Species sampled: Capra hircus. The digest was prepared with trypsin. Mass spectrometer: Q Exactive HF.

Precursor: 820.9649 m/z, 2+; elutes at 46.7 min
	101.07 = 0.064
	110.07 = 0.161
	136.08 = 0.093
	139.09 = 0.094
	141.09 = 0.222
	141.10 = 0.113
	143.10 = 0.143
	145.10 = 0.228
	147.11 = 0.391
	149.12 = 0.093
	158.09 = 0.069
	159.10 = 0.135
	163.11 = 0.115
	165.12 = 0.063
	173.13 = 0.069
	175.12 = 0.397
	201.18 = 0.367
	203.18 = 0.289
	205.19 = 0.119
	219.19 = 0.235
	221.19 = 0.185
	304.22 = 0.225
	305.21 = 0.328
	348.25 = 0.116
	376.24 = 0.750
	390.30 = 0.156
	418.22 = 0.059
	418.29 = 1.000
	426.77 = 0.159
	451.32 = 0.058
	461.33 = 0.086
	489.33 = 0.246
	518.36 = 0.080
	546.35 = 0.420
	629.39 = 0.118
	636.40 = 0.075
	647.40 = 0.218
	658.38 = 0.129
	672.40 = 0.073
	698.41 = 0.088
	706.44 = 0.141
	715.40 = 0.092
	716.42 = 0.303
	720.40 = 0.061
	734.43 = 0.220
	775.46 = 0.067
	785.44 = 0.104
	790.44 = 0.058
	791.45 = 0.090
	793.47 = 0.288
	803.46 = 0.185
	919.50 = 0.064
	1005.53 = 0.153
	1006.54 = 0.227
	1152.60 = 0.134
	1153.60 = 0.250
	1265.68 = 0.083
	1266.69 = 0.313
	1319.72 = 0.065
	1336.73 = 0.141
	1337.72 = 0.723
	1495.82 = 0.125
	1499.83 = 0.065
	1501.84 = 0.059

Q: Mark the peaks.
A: 376.24: b1 | 175.12: y1 | 1266.69: b10 | 489.33: b2 | 1005.53: y10 | 1152.60: y11 | 348.25: a1 | 461.33: a2 | 1265.68: y12 | 636.40: b3 | 158.09: y1-17 | 101.07: imm(Q) | 790.44: y8

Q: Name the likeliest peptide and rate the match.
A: [iTRAQ8plex]-ALFSQASSAVSLR - very high

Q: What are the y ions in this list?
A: y1, y8, y10, y11 and y12.